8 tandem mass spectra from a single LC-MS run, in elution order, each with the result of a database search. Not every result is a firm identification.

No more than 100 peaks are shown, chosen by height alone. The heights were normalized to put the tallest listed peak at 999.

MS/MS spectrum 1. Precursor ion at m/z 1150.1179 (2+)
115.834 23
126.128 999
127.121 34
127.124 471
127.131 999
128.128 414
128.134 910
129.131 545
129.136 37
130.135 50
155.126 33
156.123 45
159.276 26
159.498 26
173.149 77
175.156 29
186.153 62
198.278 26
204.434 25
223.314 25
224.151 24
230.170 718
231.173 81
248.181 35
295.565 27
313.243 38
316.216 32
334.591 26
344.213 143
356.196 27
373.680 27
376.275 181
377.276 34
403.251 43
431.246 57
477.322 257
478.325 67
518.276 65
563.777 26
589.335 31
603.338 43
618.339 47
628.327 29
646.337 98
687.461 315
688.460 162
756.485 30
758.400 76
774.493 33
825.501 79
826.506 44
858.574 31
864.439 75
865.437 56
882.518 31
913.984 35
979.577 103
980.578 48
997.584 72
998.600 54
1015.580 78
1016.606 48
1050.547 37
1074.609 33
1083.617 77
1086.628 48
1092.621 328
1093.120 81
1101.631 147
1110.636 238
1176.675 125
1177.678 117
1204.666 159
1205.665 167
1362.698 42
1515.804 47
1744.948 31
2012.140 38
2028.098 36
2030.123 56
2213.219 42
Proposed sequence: (tmt)-NSSQSGGK(tmt)PGS(ph)SPITK(tmt) (prob. 0.55) or (tmt)-NSSQSGGK(tmt)PGSS(ph)PITK(tmt) (prob. 0.40)
From protein: Mediator of RNA polymerase II transcription subunit 1 (MED1, Q15648)
Interpreted peaks (best match): [(126.13, "reporter"), (127.13, "reporter"), (128.13, "reporter"), (230.17, "tag ion"), (129.13, "reporter"), (127.12, "reporter"), (128.13, "reporter"), (687.46, "y4+"), (477.32, "y2+"), (376.28, "y1+"), (1205.67, "b8+ M+1"), (688.46, "y4+ M+1"), (1204.67, "b8+"), (344.21, "b1+"), (1176.68, "a8+"), (1177.68, "a8+ M+1"), (646.34, "b4+"), (231.17, "tag ion M+1"), (997.58, "y8-H3PO4+"), (478.33, "y2+ M+1"), (518.28, "b3+"), (431.25, "b2+"), (130.14, "reporter"), (618.34, "a4+"), (403.25, "a2+"), (129.14, "reporter"), (127.12, "reporter"), (377.28, "y1+ M+1"), (774.49, "y5+"), (316.22, "a1+"), (756.49, "y5-H2O+"), (628.33, "b4-H2O+")]

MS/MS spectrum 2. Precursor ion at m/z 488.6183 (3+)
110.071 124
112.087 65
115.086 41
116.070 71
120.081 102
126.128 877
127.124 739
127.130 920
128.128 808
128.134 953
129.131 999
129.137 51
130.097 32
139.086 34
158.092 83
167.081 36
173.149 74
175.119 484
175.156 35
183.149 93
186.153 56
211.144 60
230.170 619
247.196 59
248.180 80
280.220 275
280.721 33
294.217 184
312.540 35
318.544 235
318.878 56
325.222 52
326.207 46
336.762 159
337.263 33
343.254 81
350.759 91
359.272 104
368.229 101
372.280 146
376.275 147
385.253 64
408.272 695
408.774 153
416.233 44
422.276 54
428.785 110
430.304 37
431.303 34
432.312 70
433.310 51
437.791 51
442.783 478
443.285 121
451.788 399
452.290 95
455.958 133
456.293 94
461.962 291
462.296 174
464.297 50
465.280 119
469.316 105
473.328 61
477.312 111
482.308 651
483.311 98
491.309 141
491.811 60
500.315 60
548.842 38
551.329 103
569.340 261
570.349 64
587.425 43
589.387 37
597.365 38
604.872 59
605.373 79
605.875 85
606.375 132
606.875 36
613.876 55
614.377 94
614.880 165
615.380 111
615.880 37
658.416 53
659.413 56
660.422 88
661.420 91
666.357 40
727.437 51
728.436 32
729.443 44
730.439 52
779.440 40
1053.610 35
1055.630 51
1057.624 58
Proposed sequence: (tmt)-K(tmt)IDS(ph)PPIR (prob. 0.99)
Formula: C57[13C]8H113N14[15N]2O19P
Theoretical neutral mass: 1462.8315 Da
From protein: SLIT-ROBO Rho GTPase-activating protein 1 (SRGAP1, Q7Z6B7)
Interpreted peaks: [(129.13, "reporter"), (128.13, "reporter"), (127.13, "reporter"), (126.13, "reporter"), (128.13, "reporter"), (127.12, "reporter"), (408.27, "b3++"), (482.31, "y4+"), (230.17, "tag ion"), (175.12, "y1+"), (442.78, "b4-H3PO4++"), (294.22, "b1++"), (408.77, "b3++ M+1"), (491.31, "b5-H3PO4++"), (455.96, "parent-H3PO4+++"), (443.29, "b4-H3PO4++ M+1"), (465.28, "y4-NH3+"), (551.33, "y5-H3PO4+"), (368.23, "y3-NH3+"), (483.31, "y4+ M+1"), (456.29, "parent-H3PO4+++ M+1"), (350.76, "b2++"), (158.09, "y1-NH3+"), (112.09, "imm R-NH3"), (385.25, "y3+"), (491.81, "b5-H3PO4++ M+1"), (129.14, "reporter"), (464.30, "y4-H2O+"), (587.43, "b1+"), (666.36, "y6-H3PO4+"), (779.44, "y7-H3PO4+")]

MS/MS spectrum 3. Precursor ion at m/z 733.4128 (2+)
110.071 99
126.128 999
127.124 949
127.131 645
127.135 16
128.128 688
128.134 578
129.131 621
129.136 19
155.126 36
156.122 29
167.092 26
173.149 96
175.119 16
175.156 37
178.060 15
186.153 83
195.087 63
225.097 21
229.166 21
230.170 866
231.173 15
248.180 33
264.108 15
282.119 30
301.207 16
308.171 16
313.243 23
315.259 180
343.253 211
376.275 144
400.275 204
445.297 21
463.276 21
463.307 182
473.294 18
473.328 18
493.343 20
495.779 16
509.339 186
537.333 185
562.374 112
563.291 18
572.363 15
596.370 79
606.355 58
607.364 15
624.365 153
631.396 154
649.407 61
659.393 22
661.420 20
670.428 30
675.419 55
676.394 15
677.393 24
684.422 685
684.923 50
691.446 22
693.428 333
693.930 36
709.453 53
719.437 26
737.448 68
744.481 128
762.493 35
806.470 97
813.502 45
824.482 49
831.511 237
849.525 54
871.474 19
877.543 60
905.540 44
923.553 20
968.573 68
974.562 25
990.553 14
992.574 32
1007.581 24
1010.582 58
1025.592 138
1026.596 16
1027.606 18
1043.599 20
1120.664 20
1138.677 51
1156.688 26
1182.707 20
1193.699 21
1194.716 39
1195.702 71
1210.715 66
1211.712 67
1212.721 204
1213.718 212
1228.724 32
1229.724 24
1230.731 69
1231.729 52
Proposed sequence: (tmt)-LGHSLS(ph)VSK(tmt) (prob. 0.98)
Formula: C56[13C]8H111N14[15N]2O20P
Theoretical neutral mass: 1464.8107 Da
From protein: Junctional cadherin 5-associated protein (JCAD, Q9P266)
Interpreted peaks: [(126.13, "reporter"), (127.12, "reporter"), (230.17, "tag ion"), (128.13, "reporter"), (684.42, "parent-H3PO4++"), (127.13, "reporter"), (129.13, "reporter"), (128.13, "reporter"), (831.51, "y6-H3PO4+"), (343.25, "b1+"), (400.28, "b2+"), (509.34, "a3+"), (537.33, "b3+"), (463.31, "y2+"), (315.26, "a1+"), (631.40, "y4-H3PO4+"), (624.37, "b4+"), (376.28, "y1+"), (1025.59, "y8-H3PO4+"), (744.48, "y5-H3PO4+"), (562.37, "y3+"), (110.07, "imm H"), (806.47, "b6-H3PO4+"), (596.37, "a4+"), (968.57, "y7-H3PO4+"), (737.45, "b5+"), (195.09, "internal GH"), (606.36, "b4-H2O+"), (709.45, "a5+"), (684.92, "parent-H3PO4++ M+1"), (905.54, "b7-H3PO4+"), (992.57, "b8-H3PO4+"), (282.12, "internal GHS"), (167.09, "internal GH-CO"), (719.44, "b5-H2O+"), (225.10, "internal HS"), (445.30, "y2-H2O+"), (129.14, "reporter"), (1027.61, "y8-H3PO4+ M+2"), (1026.60, "y8-H3PO4+ M+1"), (127.14, "reporter"), (231.17, "tag ion M+1"), (607.36, "b4-H2O+ M+1"), (264.11, "internal GHS-H2O")]

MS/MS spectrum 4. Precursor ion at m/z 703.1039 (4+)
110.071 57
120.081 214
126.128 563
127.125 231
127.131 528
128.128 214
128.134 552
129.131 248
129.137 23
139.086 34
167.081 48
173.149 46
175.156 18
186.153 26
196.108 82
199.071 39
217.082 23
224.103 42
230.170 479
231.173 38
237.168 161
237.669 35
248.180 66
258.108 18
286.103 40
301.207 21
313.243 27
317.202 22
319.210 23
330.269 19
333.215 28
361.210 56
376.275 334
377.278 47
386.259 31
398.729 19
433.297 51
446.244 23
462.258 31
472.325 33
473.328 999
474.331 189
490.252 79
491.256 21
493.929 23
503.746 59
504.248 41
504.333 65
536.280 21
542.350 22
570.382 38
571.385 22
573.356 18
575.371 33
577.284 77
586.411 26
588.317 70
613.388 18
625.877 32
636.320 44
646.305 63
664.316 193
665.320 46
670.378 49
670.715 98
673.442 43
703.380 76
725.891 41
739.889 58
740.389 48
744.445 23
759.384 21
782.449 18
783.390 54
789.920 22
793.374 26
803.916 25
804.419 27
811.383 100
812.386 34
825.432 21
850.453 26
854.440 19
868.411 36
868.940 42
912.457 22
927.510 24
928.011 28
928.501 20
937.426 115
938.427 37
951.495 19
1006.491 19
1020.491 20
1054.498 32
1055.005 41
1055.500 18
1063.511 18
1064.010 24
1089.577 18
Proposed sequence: (tmt)-MESSFGS(ph)PSK(tmt)QESSESLPK(tmt) (prob. 0.95)
Formula: C109[13C]12H197N25[15N]3O43PS
Theoretical neutral mass: 2808.3861 Da
From protein: Activating transcription factor 7-interacting protein 1 (ATF7IP, Q6VMQ6)
Interpreted peaks: [(473.33, "y2+"), (126.13, "reporter"), (128.13, "reporter"), (127.13, "reporter"), (230.17, "tag ion"), (376.28, "y1+"), (129.13, "reporter"), (127.13, "reporter"), (128.13, "reporter"), (120.08, "imm F"), (664.32, "b4+"), (474.33, "y2+ M+1"), (237.17, "y2++"), (937.43, "b7-H3PO4+"), (811.38, "b5+"), (490.25, "b2+"), (577.28, "b3+"), (646.31, "b4-H2O+"), (739.89, "b10-H3PO4++"), (361.21, "b1+"), (783.39, "a5+"), (740.39, "b10-H3PO4++ M+1"), (377.28, "y1+ M+1"), (665.32, "b4+ M+1"), (636.32, "a4+"), (673.44, "y4+"), (199.07, "internal ES-H2O"), (231.17, "tag ion M+1"), (938.43, "b7-H3PO4+ M+1"), (868.41, "b6+"), (237.67, "y2++ M+1"), (812.39, "b5+ M+1"), (462.26, "a2+"), (333.22, "a1+"), (804.42, "b11-H3PO4++ M+1"), (793.37, "b5-H2O+"), (586.41, "y3+"), (803.92, "b11-H3PO4++"), (1064.01, "b16-H3PO4++ M+1"), (217.08, "internal ES"), (129.14, "reporter"), (542.35, "internal PSK(tmt)"), (491.26, "b2+ M+1"), (1063.51, "b16-H3PO4++"), (258.11, "internal QE"), (573.36, "internal SK(tmt)Q")]

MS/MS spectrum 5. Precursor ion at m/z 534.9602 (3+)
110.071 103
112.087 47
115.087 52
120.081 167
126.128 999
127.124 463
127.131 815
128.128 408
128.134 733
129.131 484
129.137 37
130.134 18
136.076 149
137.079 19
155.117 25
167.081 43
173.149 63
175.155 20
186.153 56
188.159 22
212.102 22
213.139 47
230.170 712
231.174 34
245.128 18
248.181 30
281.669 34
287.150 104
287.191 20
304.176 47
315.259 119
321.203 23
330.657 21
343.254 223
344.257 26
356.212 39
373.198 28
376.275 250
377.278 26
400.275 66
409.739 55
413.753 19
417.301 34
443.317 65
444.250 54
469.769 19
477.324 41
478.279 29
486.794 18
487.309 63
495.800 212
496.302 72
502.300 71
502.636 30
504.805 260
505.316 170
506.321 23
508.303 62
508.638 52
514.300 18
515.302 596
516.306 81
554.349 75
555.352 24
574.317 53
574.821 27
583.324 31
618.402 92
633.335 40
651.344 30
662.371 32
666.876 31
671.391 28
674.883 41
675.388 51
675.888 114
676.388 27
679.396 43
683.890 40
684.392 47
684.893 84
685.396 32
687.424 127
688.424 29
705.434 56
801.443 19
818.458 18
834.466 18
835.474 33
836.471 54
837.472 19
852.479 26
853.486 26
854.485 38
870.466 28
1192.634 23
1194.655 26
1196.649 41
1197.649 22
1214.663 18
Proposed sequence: (tmt)-IGDFRS(ph)LEK(tmt) (prob. 0.99)
Formula: C63[13C]8H118N15[15N]2O22P
Theoretical neutral mass: 1601.8584 Da
From protein: Apoptosis-inducing factor 1, mitochondrial (AIFM1, O95831)
Interpreted peaks: [(126.13, "reporter"), (127.13, "reporter"), (128.13, "reporter"), (230.17, "tag ion"), (515.30, "b3+"), (129.13, "reporter"), (127.12, "reporter"), (128.13, "reporter"), (376.28, "y1+"), (343.25, "b1+"), (495.80, "y6-H3PO4++"), (505.32, "y2+"), (120.08, "imm F"), (687.42, "y4-H3PO4+"), (315.26, "a1+"), (618.40, "y3+"), (516.31, "b3+ M+1"), (496.30, "y6-H3PO4++ M+1"), (502.30, "parent-H3PO4+++"), (400.28, "b2+"), (487.31, "a3+"), (409.74, "b5++"), (444.25, "b6-H3PO4++"), (112.09, "imm R-NH3"), (129.14, "reporter"), (231.17, "tag ion M+1"), (662.37, "b4+"), (502.64, "parent-H3PO4+++ M+1"), (688.42, "y4-H3PO4+ M+1"), (377.28, "y1+ M+1"), (344.26, "b1+ M+1"), (506.32, "y2+ M+1"), (801.44, "b5-NH3+"), (130.13, "reporter")]

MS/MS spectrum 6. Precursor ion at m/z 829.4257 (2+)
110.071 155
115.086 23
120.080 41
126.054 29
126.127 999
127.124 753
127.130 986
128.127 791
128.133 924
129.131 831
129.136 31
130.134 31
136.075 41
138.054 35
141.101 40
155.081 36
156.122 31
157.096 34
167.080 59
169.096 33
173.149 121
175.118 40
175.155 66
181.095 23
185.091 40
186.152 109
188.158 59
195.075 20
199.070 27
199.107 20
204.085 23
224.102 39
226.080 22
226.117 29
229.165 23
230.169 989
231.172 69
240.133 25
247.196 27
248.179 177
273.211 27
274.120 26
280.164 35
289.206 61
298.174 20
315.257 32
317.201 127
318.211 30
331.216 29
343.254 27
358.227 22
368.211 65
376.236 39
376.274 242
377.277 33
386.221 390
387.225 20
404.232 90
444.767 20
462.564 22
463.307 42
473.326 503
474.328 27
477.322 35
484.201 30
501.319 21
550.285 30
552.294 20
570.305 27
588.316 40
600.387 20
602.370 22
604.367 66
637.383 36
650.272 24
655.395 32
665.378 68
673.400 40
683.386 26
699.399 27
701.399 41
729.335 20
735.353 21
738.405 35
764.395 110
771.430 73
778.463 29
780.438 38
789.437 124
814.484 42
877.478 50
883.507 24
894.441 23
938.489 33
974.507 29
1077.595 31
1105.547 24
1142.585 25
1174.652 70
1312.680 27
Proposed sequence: (tmt)-SS(ph)PSIIC(cam)MPK(tmt) (prob. 0.98)
Formula: C63[13C]8H123N14[15N]2O22PS2
Theoretical neutral mass: 1656.8386 Da
From protein: CCR4-NOT transcription complex subunit 2 (CNOT2, Q9NZN8)
Interpreted peaks: [(126.13, "reporter"), (230.17, "tag ion"), (127.13, "reporter"), (128.13, "reporter"), (129.13, "reporter"), (128.13, "reporter"), (127.12, "reporter"), (473.33, "y2+"), (386.22, "b2-H3PO4+"), (376.27, "y1+"), (317.20, "b1+"), (764.40, "y4+"), (1174.65, "y8+"), (231.17, "tag ion M+1"), (604.37, "y3+"), (289.21, "a1+"), (877.48, "y5+"), (780.44, "parent-H3PO4++"), (280.16, "internal PSI-H2O"), (377.28, "y1+ M+1"), (129.14, "reporter"), (1077.60, "y7+"), (130.13, "reporter"), (484.20, "b2+"), (570.31, "b4-H3PO4+"), (474.33, "y2+ M+1"), (683.39, "b5-H3PO4+"), (650.27, "b4-H2O+"), (894.44, "b6+"), (387.23, "b2-H3PO4+ M+1"), (298.17, "internal PSI")]

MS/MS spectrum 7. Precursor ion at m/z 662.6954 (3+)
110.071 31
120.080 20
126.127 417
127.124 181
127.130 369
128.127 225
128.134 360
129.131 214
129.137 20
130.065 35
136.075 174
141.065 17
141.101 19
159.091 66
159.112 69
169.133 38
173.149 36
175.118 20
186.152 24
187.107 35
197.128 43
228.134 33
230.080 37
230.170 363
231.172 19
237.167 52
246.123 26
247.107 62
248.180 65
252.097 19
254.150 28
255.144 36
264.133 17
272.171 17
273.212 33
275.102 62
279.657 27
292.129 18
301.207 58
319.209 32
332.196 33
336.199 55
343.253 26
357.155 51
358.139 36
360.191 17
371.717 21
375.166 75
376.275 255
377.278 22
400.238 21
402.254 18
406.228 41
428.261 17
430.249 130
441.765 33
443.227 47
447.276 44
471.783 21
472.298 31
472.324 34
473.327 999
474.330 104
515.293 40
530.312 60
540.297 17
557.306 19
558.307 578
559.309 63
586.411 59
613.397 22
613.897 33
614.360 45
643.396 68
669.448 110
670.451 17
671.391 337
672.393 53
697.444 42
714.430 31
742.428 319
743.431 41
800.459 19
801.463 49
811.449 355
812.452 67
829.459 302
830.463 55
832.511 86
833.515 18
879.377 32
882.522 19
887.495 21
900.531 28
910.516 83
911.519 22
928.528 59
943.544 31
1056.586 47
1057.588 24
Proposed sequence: (tmt)-AEQLASVQYT(ph)LPK(tmt) (prob. 0.99)
Formula: C81[13C]8H147N18[15N]2O28P
Theoretical neutral mass: 1985.0640 Da
From protein: Tight junction protein 1 (TJP1, Q07157)
Interpreted peaks: [(473.33, "y2+"), (558.31, "b3+"), (126.13, "reporter"), (127.13, "reporter"), (230.17, "tag ion"), (128.13, "reporter"), (811.45, "b6-H2O+"), (671.39, "b4+"), (742.43, "b5+"), (829.46, "b6+"), (376.28, "y1+"), (128.13, "reporter"), (129.13, "reporter"), (127.12, "reporter"), (136.08, "imm Y"), (430.25, "b2+"), (669.45, "y4-H3PO4+"), (474.33, "y2+ M+1"), (832.51, "y5-H3PO4+"), (910.52, "b7-H2O+"), (159.11, "internal SV-CO"), (643.40, "a4+"), (812.45, "b6-H2O+ M+1"), (559.31, "b3+ M+1"), (530.31, "a3+"), (928.53, "b7+"), (586.41, "y3+"), (301.21, "b1+"), (830.46, "b6+ M+1"), (672.39, "b4+ M+1"), (237.17, "y2++"), (801.46, "a6+"), (1056.59, "b8+"), (743.43, "b5+ M+1"), (187.11, "internal SV"), (228.13, "internal VQ"), (273.21, "a1+"), (714.43, "a5+"), (900.53, "a7+"), (1057.59, "b8+ M+1"), (377.28, "y1+ M+1"), (911.52, "b7-H2O+ M+1"), (129.14, "reporter"), (231.17, "tag ion M+1"), (833.52, "y5-H3PO4+ M+1"), (292.13, "internal QY"), (402.25, "a2+"), (540.30, "b3-H2O+"), (264.13, "internal QY-CO"), (670.45, "y4-H3PO4+ M+1")]

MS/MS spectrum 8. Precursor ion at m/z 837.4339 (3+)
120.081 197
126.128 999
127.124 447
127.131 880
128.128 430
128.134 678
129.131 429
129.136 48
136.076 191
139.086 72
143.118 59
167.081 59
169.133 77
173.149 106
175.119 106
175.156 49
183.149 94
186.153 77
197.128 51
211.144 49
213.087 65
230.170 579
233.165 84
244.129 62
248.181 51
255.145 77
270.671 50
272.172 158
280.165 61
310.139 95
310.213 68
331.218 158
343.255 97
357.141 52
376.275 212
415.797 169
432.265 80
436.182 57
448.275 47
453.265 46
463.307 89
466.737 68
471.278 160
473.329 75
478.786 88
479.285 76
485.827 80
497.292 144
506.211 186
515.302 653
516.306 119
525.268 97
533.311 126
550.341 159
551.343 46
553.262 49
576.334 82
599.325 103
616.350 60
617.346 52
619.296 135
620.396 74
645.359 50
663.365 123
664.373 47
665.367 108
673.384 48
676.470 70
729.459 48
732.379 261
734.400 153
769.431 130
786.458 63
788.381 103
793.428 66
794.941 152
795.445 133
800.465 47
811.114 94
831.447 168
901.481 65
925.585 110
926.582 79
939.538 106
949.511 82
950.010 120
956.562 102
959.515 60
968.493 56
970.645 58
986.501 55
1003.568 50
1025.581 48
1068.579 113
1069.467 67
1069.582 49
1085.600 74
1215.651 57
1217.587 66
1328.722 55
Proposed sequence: (tmt)-TTT(ph)PPDSGVLFEGLGISTRPR (prob. 0.98)
Formula: C104[13C]4H178N28[15N]O37P
Theoretical neutral mass: 2509.2781 Da
From protein: E3 ubiquitin-protein ligase Topors (TOPORS, Q9NS56)
Interpreted peaks: [(126.13, "reporter"), (127.13, "reporter"), (128.13, "reporter"), (515.30, "b3-H3PO4+"), (230.17, "tag ion"), (127.12, "reporter"), (128.13, "reporter"), (129.13, "reporter"), (120.08, "imm F"), (272.17, "y2+"), (331.22, "b1+"), (794.94, "y15++"), (795.45, "y15++ M+1"), (769.43, "y7-NH3+"), (950.01, "y18++ M+1"), (516.31, "b3-H3PO4+ M+1"), (1068.58, "y10-NH3+"), (175.12, "y1+"), (939.54, "y9-NH3+"), (599.33, "y5-NH3+"), (956.56, "y9+"), (310.14, "internal PPD"), (478.79, "y9++"), (949.51, "y18++"), (432.27, "b2+"), (255.15, "y2-NH3+"), (479.29, "y9++ M+1"), (1085.60, "y10+"), (786.46, "y7+"), (244.13, "internal SGV"), (616.35, "y5+"), (1215.65, "y11-NH3+"), (968.49, "b8-H3PO4+"), (1328.72, "y12-NH3+"), (357.14, "internal PDSG"), (1069.58, "y10-NH3+ M+1"), (553.26, "internal PPDSGV"), (673.38, "y12++"), (129.14, "reporter")]

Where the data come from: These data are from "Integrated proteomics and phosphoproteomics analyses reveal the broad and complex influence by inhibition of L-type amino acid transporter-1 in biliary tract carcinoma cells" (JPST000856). Derived from Homo sapiens. Four biliary tract cancer cell lines were treated with the LAT1-specific inhibitor JPH203 to examine changes in protein expression and phosphorylation signalling. Treated and control samples of each cell line were labelled with tandem mass tags and analysed as whole proteome and as IMAC-enriched phosphoproteome, each labelled set split into several fractions. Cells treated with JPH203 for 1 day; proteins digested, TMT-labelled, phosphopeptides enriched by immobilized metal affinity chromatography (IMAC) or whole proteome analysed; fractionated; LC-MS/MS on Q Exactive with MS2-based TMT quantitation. Sample conditions: strain: HuCCT1; material: biliary tract cancer cells; extract: IMAC phosphopeptide enrichment. Digestion: trypsin. Run on Q Exactive.